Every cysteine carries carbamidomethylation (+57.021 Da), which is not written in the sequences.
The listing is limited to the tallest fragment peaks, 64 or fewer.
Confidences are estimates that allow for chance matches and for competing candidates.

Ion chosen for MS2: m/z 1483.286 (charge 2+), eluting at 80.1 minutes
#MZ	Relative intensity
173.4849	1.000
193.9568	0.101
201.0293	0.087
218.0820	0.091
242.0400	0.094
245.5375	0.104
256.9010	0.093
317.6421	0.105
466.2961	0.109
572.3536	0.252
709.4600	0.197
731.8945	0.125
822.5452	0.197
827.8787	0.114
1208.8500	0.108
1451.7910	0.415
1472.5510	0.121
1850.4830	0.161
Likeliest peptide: KAVSPLLLTTTNSSEGLSM[+15.9949]GNYIGLINR (0.60); alternatively something else (0.40)
Measured neutral mass: 2964.557 Da
Marked peaks: 572.3536 is y(5); 709.4600 is b(7); 822.5452 is b(8)

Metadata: Source organism: Homo sapiens. The peptides come from proteins digested with trypsin. Measurements were performed with Orbitrap Fusion as the instrument.